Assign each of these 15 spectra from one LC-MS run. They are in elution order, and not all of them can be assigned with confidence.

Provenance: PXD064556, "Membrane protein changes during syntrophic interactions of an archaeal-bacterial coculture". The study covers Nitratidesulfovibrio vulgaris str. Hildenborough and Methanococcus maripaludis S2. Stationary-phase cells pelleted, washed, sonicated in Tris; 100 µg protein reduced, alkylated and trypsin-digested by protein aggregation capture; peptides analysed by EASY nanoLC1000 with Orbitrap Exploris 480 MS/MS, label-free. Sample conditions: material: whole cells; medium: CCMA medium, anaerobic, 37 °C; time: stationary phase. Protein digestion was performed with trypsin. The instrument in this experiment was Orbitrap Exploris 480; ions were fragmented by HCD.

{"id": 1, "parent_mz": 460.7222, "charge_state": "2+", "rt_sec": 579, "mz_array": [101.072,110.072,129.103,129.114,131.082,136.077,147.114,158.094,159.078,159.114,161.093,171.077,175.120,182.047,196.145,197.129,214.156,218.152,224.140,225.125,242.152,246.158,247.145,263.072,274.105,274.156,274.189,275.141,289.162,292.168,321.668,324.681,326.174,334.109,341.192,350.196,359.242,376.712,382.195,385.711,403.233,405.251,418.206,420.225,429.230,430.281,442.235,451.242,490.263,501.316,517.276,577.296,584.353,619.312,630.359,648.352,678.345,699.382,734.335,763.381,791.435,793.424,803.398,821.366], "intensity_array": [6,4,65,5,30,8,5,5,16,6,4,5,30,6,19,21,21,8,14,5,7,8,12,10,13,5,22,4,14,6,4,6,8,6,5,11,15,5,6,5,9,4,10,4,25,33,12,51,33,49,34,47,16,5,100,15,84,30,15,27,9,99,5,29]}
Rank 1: VSDEDISR
Conf.: highly likely, 90%
Not ruled out: nothing close
Error: +5.6 ppm
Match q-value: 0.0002
Observed mass: 919.430 Da
Identified fragments: 175.12 y1, 490.26 y4, 619.31 y5, 734.34 y6, 821.37 y7, 158.09 y1-NH3, 159.11 a2, 129.11 Imm-R
Probable second peptide in the scan: SADM(+15.99)AALAR [z=2] - 159.08 b2, 246.16 y2, 274.11 b3, 359.24 y3, 430.28 y4, 501.32 y5, 648.35 y6, 763.38 y7

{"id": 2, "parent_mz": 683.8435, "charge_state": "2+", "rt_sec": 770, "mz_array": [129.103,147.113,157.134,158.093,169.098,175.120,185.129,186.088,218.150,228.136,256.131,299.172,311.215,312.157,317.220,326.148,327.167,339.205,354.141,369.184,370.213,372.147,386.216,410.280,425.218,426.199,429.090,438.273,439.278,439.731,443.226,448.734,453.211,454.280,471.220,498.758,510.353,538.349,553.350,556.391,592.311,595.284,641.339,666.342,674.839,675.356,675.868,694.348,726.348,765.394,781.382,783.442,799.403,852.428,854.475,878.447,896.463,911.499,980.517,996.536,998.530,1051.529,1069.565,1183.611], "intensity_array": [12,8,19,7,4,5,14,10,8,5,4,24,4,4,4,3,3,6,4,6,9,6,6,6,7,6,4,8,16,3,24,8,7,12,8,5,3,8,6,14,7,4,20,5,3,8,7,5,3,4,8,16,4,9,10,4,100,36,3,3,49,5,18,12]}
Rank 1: AGEGGVPGTPGTPGGR
Conf.: highly likely, 90%
Not ruled out: nothing close
Error: +6.4 ppm
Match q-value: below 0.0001
Observed mass: 1365.672 Da
Identified fragments: 175.12 y1, 386.22 y4, 641.34 y7, 799.40 y9, 896.46 y10, 448.73 y10^2+, 372.15 b5, 471.22 b6, 726.35 b9, 158.09 y1-NH3, 369.18 y4-NH3, 878.45 y10-H2O, 439.73 y10-H2O^2+, 354.14 b5-H2O, 453.21 b6-H2O, 443.23 a6, 674.84 prec-H2O^2+, 256.13 internal PGT
Probable second peptide in the scan: ALNASGATEVHVAK [z=2] - 147.11 y1, 185.13 b2, 218.15 y2, 299.17 b3, 317.22 y3, 370.21 b4, 454.28 y4, 553.35 y5, 783.44 y7, 854.48 y8, 911.50 y9, 998.53 y10, 1069.57 y11, 1183.61 y12

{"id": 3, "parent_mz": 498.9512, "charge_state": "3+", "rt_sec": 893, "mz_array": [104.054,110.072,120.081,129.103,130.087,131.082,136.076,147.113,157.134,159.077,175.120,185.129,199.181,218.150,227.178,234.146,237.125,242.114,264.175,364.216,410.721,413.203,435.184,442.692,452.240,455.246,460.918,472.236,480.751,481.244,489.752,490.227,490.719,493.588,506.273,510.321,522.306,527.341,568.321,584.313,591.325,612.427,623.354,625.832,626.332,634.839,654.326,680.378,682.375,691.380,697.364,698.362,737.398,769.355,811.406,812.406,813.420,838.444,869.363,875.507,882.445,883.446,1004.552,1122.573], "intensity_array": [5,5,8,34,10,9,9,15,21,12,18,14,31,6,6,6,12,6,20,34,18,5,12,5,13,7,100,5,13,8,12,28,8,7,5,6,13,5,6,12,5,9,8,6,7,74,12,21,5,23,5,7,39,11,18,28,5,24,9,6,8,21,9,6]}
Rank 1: IITYEKRPEFAK
Conf.: almost certain, 99%
Not ruled out: nothing close
Error: +5.0 ppm
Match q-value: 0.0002
Observed mass: 1493.832 Da
Identified fragments: 147.11 y1, 218.15 y2, 591.33 y5, 875.51 y7, 1004.55 y8, 584.31 y9^2+, 634.84 y10^2+, 691.38 y11^2+, 227.18 b2, 129.10 y1-H2O, 130.09 y1-NH3, 625.83 y10-H2O^2+, 626.33 y10-NH3^2+, 682.38 y11-H2O^2+, 199.18 a2, 120.08 Imm-F, 136.08 Imm-Y
Probable second peptide in the scan: GTTGGTFTVR [z=2] - 159.08 b2, 175.12 y1, 522.31 y4, 623.35 y5, 680.38 y6, 737.40 y7, 838.44 y8

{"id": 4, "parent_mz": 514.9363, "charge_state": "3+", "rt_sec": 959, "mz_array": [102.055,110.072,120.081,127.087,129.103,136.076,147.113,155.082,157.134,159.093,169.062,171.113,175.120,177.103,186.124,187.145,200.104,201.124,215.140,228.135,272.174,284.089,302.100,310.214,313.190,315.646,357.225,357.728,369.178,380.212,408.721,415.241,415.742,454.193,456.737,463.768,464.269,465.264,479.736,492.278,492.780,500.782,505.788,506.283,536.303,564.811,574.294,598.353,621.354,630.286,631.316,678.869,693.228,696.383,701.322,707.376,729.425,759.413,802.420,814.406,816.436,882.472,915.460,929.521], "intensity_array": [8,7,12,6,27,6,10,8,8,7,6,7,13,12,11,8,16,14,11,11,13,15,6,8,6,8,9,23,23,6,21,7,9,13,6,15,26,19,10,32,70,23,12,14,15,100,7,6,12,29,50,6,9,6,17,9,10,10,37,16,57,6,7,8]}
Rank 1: EGDIGAAIGKGGENVR
Conf.: almost certain, 99%
Not ruled out: nothing close
Error: +4.7 ppm
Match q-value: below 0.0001
Observed mass: 1541.787 Da
Identified fragments: 175.12 y1, 574.29 y5, 631.32 y6, 759.41 y7, 380.21 y7^2+, 816.44 y8, 408.72 y8^2+, 929.52 y9, 465.26 y9^2+, 500.78 y10^2+, 536.30 y11^2+, 564.81 y12^2+, 621.35 y13^2+, 678.87 y14^2+, 707.38 y15^2+, 302.10 b3, 169.06 b2-H2O, 284.09 b3-H2O, 454.19 b5-H2O, 102.06 a1, 171.11 internal IG, 186.12 internal GK, 200.10 internal GAA, 313.19 internal IGAA

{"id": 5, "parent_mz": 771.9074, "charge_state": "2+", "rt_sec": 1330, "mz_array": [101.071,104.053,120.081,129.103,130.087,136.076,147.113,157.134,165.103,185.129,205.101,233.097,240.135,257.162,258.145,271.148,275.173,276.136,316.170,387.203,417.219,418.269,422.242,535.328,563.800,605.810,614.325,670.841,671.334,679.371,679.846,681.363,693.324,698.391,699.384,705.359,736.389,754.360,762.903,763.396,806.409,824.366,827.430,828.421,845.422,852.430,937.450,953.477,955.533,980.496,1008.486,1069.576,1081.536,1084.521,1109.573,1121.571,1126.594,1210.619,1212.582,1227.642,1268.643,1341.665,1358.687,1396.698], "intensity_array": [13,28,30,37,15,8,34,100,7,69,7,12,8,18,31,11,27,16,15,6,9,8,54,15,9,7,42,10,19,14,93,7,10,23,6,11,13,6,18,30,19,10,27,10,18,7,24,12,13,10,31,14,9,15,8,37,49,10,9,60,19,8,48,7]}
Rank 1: AIMTGNKEYIFQK
Conf.: almost certain, 99%
Not ruled out: nothing close
Error: +5.9 ppm
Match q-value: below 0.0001
Observed mass: 1541.800 Da
Identified fragments: 147.11 y1, 275.17 y2, 422.24 y3, 535.33 y4, 698.39 y5, 827.43 y6, 955.53 y7, 1069.58 y8, 1126.59 y9, 563.80 y9^2+, 1227.64 y10, 614.33 y10^2+, 1358.69 y11, 679.85 y11^2+, 736.39 y12^2+, 185.13 b2, 316.17 b3, 417.22 b4, 845.42 b8, 1008.49 b9, 1121.57 b10, 1268.64 b11, 1396.70 b12, 129.10 y1-H2O, 130.09 y1-NH3, 257.16 y2-H2O, 258.15 y2-NH3, 681.36 y5-NH3, 1109.57 y9-NH3, 1210.62 y10-NH3, 605.81 y10-NH3^2+, 1341.67 y11-NH3, 670.84 y11-H2O^2+, 671.33 y11-NH3^2+, 157.13 a2, 980.50 a9, 762.90 prec-H2O^2+, 763.40 prec-NH3^2+, 205.10 internal MT-CO, 233.10 internal MT, 276.14 internal FQ, 101.07 Imm-Q, 104.05 Imm-M, 120.08 Imm-F, 136.08 Imm-Y

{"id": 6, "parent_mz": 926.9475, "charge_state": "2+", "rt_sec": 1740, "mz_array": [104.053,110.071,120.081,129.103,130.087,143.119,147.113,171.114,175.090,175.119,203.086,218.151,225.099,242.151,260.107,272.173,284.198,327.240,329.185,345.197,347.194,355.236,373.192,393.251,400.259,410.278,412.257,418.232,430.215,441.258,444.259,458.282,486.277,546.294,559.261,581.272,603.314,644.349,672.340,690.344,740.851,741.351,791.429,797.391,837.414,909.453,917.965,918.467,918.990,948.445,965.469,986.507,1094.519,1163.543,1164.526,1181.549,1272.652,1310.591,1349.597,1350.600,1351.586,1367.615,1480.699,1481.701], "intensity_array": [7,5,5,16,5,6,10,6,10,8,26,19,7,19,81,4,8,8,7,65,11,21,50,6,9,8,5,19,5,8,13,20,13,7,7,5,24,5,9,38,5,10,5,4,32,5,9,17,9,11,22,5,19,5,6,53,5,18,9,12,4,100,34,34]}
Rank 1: MAGLLGESEQFSGQAEAK
Conf.: almost certain, 99%
Not ruled out: nothing close
Error: +7.1 ppm
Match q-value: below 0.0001
Observed mass: 1851.880 Da
Identified fragments: 147.11 y1, 218.15 y2, 347.19 y3, 418.23 y4, 546.29 y5, 603.31 y6, 690.34 y7, 837.41 y8, 965.47 y9, 1094.52 y10, 1181.55 y11, 1310.59 y12, 1367.62 y13, 1480.70 y14, 740.85 y14^2+, 797.39 y15^2+, 203.09 b2, 260.11 b3, 373.19 b4, 486.28 b5, 672.34 b7, 1163.54 b11, 129.10 y1-H2O, 130.09 y1-NH3, 329.19 y3-H2O, 948.45 y9-NH3, 1164.53 y11-NH3, 1349.60 y13-H2O, 175.09 a2, 345.20 a4, 458.28 a5, 644.35 a7, 143.12 internal GL-CO, 171.11 internal GL, 242.15 internal AGL, 284.20 internal GLL, 355.24 internal AGLL, 104.05 Imm-M, 120.08 Imm-F, 1350.60 y13-H2O 13C, 1481.70 y14 13C

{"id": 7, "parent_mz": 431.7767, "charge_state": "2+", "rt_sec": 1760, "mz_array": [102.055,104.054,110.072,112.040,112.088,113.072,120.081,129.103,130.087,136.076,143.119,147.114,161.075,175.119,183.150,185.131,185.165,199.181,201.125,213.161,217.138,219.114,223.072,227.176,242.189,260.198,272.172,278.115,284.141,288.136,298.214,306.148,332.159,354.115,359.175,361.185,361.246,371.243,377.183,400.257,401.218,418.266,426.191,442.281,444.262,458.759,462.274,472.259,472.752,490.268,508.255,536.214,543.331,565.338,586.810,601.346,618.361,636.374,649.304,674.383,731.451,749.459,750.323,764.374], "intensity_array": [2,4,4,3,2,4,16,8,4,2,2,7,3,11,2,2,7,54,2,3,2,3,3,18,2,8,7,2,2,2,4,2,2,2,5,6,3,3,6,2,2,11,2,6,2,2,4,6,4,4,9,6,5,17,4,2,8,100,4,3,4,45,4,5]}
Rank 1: ILAFGTLK
Conf.: almost certain, 99%
Not ruled out: nothing close
Error: +7.5 ppm
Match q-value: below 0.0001
Observed mass: 861.539 Da
Identified fragments: 147.11 y1, 260.20 y2, 361.25 y3, 418.27 y4, 565.34 y5, 636.37 y6, 749.46 y7, 227.18 b2, 298.21 b3, 129.10 y1-H2O, 130.09 y1-NH3, 242.19 y2-H2O, 400.26 y4-H2O, 201.13 y4-NH3^2+, 618.36 y6-H2O, 731.45 y7-H2O, 199.18 a2, 185.13 internal LA, 219.11 internal AF, 288.14 internal FGT-H2O, 306.15 internal FGT, 377.18 internal AFGT, 120.08 Imm-F

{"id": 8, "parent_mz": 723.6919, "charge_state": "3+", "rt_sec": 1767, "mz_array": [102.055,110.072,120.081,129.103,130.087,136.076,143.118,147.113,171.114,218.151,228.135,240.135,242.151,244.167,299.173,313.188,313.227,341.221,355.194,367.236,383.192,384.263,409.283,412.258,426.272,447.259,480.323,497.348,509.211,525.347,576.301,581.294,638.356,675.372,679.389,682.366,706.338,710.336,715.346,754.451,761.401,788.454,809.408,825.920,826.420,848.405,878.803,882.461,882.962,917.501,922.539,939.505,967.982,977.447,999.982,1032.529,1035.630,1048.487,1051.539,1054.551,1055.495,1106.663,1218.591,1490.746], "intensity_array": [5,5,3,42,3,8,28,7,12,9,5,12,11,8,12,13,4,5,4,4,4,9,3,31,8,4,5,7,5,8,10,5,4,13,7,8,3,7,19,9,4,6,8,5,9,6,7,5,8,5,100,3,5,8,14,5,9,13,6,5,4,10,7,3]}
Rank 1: GLGNAEHPTM(+15.99)LDELVEATGAK
Conf.: almost certain, 98%
Not ruled out: nothing close
Error: +5.5 ppm
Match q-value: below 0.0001
Observed mass: 2168.054 Da
Identified fragments: 147.11 y1, 218.15 y2, 447.26 y5, 576.30 y6, 675.37 y7, 788.45 y8, 917.50 y9, 1032.53 y10, 1490.75 y14, 999.98 y19^2+, 171.11 b2, 228.14 b3, 129.10 y1-H2O, 130.09 y1-NH3, 967.98 y19-CH4SO^2+, 143.12 a2, 102.06 Imm-E, 110.07 Imm-H
Probable second peptide in the scan: LGAVAIPAPAQLTPK [z=2] - 242.15 b3, 244.17 y2, 341.22 b4, 412.26 b5, 754.45 y7, 922.54 y9, 1035.63 y10, 1106.66 y11

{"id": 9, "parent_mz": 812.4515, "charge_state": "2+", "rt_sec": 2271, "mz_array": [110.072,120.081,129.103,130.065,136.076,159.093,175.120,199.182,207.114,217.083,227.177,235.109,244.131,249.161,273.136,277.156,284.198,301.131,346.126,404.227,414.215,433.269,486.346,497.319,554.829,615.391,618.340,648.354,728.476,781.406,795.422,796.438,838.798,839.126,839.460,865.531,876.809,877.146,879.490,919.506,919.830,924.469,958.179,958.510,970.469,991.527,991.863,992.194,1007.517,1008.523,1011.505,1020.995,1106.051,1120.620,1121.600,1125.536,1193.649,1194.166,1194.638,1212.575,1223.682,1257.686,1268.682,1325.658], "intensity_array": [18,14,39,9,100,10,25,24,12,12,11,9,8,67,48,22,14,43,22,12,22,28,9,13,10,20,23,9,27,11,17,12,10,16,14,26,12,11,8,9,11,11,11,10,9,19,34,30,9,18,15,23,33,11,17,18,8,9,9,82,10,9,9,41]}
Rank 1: KDLFLEVAFVTGER
Conf.: highly likely, 90%
Not ruled out: nothing close
Error: +13.3 ppm
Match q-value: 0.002
Observed mass: 1622.888 Da
Identified fragments: 175.12 y1, 1007.52 y9, 1120.62 y10, 244.13 b2, 120.08 Imm-F
Probable second peptide in the scan: NWISNSEFMLTQR [z=2] - 301.13 b2, 404.23 y3, 414.22 b3, 648.35 y5, 795.42 y6, 1125.54 y9, 1212.58 y10, 1325.66 y11

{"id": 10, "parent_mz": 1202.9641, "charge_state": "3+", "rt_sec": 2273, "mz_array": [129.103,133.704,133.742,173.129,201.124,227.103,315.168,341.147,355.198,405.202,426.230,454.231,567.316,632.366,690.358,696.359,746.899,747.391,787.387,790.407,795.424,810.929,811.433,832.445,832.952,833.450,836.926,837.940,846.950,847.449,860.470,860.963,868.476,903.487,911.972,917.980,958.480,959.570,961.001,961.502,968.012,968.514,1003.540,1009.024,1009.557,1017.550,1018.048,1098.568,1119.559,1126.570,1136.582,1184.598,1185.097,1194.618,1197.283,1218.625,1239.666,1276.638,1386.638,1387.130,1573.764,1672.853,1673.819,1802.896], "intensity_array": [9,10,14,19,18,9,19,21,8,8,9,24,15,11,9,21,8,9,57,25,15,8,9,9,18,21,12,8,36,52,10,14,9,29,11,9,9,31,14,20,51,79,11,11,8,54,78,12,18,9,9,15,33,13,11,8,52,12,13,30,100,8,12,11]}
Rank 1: SINPEKKAEEIPENIIEVPEEVSEAAEKVEEK
Conf.: highly likely, 90%
Not ruled out: nothing close
Error: +14.0 ppm
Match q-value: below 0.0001
Observed mass: 3605.870 Da
Identified fragments: 405.20 y3, 632.37 y5, 832.45 y7, 903.49 y8, 1119.56 y10, 1218.63 y11, 1573.76 y14, 787.39 y14^2+, 1672.85 y15, 836.93 y15^2+, 1184.60 y21^2+, 201.12 b2, 315.17 b3, 1126.57 b10, 1239.67 b11, 790.41 b14^2+, 846.95 b15^2+, 968.01 b17^2+, 1017.55 b18^2+, 129.10 y1-H2O, 837.94 b15-H2O^2+, 1009.02 b18-NH3^2+, 173.13 a2, 1197.28 prec-NH3^3+, 227.10 internal PE, 341.15 internal NPE, 355.20 internal PEK, 454.23 internal INPE, 567.32 internal PENII, 696.36 internal PENIIE, 847.45 b15^2+ 13C, 968.51 b17^2+ 13C, 1018.05 b18^2+ 13C, 1185.10 y21^2+ 13C

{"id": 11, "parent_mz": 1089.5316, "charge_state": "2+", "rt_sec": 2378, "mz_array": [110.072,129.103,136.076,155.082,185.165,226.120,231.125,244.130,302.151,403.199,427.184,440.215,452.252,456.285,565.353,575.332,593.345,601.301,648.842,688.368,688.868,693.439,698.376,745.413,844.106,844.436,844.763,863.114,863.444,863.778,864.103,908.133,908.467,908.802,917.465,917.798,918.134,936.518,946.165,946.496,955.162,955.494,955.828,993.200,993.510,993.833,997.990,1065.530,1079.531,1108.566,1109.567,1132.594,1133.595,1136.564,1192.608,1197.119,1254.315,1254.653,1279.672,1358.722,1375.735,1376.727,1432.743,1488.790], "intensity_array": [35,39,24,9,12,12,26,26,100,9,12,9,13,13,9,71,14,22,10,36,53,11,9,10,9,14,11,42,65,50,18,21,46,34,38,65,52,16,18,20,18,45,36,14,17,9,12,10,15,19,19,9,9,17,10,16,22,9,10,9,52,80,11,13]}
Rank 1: ETAQAALDTQLGSQYPTTPW
Conf.: about even, 60%
Not ruled out: another sequence or form - about even, 40%
Observed mass: 2177.049 Da
Identified fragments: 302.15 y2, 403.20 y3, 601.30 y5, 136.08 Imm-Y
Probable second peptide in the scan: IVDKHPDVDIYVAAVDERLNEHGYILPGLGDAGDKIFGTK [z=4] - 452.25 y4, 456.29 b4, 593.35 b5, 936.52 y9, 1108.57 y11, 1132.59 b10

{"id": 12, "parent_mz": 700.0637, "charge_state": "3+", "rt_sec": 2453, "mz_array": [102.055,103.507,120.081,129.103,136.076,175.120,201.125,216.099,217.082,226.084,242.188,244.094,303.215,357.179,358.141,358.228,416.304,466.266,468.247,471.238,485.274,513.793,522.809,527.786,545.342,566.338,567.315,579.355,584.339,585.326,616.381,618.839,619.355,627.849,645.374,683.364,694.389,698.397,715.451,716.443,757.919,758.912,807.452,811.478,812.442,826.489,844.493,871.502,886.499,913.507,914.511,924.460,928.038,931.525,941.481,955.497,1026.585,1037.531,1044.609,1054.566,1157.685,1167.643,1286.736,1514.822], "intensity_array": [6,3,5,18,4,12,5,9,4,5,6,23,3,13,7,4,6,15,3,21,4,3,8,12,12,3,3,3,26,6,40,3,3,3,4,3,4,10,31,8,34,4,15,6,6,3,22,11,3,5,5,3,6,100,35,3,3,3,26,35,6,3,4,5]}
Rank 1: NELKVPMELISEVAELKR
Conf.: almost certain, 99%
Not ruled out: nothing close
Error: +9.0 ppm
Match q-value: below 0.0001
Observed mass: 2097.169 Da
Identified fragments: 175.12 y1, 303.22 y2, 416.30 y3, 545.34 y4, 616.38 y5, 715.45 y6, 358.23 y6^2+, 844.49 y7, 931.53 y8, 466.27 y8^2+, 1044.61 y9, 522.81 y9^2+, 1157.69 y10, 579.36 y10^2+, 1286.74 y11, 1514.82 y13, 757.92 y13^2+, 807.45 y14^2+, 871.50 y15^2+, 928.04 y16^2+, 244.09 b2, 357.18 b3, 485.27 b4, 584.34 b5, 812.44 b7, 941.48 b8, 1054.57 b9, 527.79 b9^2+, 1167.64 b10, 627.85 b11^2+, 826.49 y7-H2O, 913.51 y8-H2O, 226.08 b2-H2O, 468.25 b4-NH3, 566.34 b5-H2O, 567.32 b5-NH3, 924.46 b8-NH3, 1037.53 b9-NH3, 618.84 b11-H2O^2+, 683.36 b12-H2O^2+, 216.10 a2, 694.39 prec-NH3^3+, 201.13 internal IS, 217.08 internal SE, 242.19 internal LK, 102.06 Imm-E, 914.51 y8-H2O 13C

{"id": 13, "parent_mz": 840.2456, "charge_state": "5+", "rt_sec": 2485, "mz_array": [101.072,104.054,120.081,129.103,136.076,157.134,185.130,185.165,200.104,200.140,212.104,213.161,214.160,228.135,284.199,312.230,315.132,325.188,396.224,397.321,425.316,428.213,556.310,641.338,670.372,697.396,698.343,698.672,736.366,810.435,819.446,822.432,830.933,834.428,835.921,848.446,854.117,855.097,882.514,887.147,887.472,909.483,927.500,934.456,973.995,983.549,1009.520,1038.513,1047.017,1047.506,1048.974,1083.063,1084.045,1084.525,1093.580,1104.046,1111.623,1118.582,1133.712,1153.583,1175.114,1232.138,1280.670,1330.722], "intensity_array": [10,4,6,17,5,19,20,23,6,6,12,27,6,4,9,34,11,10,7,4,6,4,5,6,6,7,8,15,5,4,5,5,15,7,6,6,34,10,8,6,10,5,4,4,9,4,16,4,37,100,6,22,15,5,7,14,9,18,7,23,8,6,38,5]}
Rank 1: ALVMKPIETQLDAQVPNLAFAEENIAIKDDLMGRDSLK
Conf.: highly likely, 90%
Not ruled out: nothing close
Error: +1.3 ppm
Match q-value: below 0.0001
Observed mass: 4196.192 Da
Identified fragments: 909.48 y16^2+, 974.00 y17^2+, 1009.52 y18^2+, 1083.06 y19^2+, 1118.58 y20^2+, 1175.11 y21^2+, 1232.14 y22^2+, 1280.67 y23^2+, 854.12 y23^3+, 887.15 y24^3+, 185.13 b2, 284.20 b3, 882.51 b8, 983.55 b9, 1111.62 b10, 556.31 b10^2+, 670.37 b12^2+, 819.45 b15^2+, 1093.58 b30^3+, 129.10 y1-H2O, 810.44 b15-H2O^2+, 157.13 a2, 315.13 internal DAQ, 325.19 internal QVP, 396.22 internal AQVP, 428.21 internal QLDA, 101.07 Imm-Q, 104.05 Imm-M, 120.08 Imm-F

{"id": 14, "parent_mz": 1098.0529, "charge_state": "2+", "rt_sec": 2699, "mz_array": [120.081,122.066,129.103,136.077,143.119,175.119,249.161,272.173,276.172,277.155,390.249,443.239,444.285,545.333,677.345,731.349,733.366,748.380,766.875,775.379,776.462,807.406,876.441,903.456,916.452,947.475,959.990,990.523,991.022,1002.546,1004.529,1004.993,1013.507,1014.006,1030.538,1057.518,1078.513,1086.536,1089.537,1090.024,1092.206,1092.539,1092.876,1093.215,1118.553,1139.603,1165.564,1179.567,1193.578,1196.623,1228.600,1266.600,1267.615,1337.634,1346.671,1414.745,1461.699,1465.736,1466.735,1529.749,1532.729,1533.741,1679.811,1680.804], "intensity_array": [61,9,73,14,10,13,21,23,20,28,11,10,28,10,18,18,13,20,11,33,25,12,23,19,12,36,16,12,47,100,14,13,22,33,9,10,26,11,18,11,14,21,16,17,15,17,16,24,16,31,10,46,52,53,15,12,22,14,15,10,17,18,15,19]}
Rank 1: YIIFEDFAGHPEPFLFPR
Conf.: highly likely, 90%
Not ruled out: nothing close
Error: +1.1 ppm
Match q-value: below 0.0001
Observed mass: 2194.091 Da
Identified fragments: 175.12 y1, 272.17 y2, 1002.55 y8, 1139.60 y9, 1196.62 y10, 1414.75 y12, 1529.75 y13, 959.99 y16^2+, 277.16 b2, 1193.58 b10, 249.16 a2, 1089.54 prec-NH3^2+, 120.08 Imm-F, 136.08 Imm-Y
Probable second peptide in the scan: GIFAIRDESELDDAFFKASTMAQASFGNPR [z=3] - 443.24 y4, 748.38 y7, 876.44 y8, 947.48 y9, 1078.51 y10, 1118.55 b10, 1179.57 y11, 1266.60 y12, 1337.63 y13, 1346.67 b12, 1461.70 b13, 1465.74 y14, 1532.73 b14

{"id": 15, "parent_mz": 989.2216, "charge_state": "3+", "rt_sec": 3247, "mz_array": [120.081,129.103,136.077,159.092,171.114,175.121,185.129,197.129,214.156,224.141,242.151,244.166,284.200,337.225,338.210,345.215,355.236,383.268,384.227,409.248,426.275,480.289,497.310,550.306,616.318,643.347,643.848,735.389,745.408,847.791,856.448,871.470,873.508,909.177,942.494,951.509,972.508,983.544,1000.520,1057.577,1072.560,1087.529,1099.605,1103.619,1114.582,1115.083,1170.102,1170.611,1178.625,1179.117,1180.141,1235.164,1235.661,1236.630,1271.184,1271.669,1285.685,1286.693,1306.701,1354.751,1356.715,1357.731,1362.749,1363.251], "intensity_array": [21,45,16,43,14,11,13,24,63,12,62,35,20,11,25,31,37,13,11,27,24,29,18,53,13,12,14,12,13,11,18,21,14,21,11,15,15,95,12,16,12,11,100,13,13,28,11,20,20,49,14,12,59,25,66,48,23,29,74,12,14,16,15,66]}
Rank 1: QLLAALQDIVKDMGLAWPEKATIDTPK
Conf.: highly likely, 90%
Not ruled out: nothing close
Error: +14.7 ppm
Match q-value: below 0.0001
Observed mass: 2964.643 Da
Identified fragments: 244.17 y2, 345.22 y3, 745.41 y7, 873.51 y8, 1099.61 y10, 550.31 y10^2+, 1285.69 y11, 643.35 y11^2+, 1356.72 y12, 1114.58 y20^2+, 1178.63 y21^2+, 1235.16 y22^2+, 1362.75 y25^2+, 242.15 b2, 355.24 b3, 426.28 b4, 497.31 b5, 129.10 y1-H2O, 942.49 y17-NH3^2+, 1170.10 y21-NH3^2+, 224.14 b2-H2O, 337.23 b3-H2O, 338.21 b3-NH3, 409.25 b4-NH3, 480.29 b5-NH3, 214.16 a2, 983.54 prec-NH3^3+, 171.11 internal GL, 185.13 internal LA, 384.23 internal AALQ, 159.09 Imm-W, 643.85 y11^2+ 13C, 1115.08 y20^2+ 13C, 1170.61 y21-NH3^2+ 13C, 1179.12 y21^2+ 13C, 1286.69 y11 13C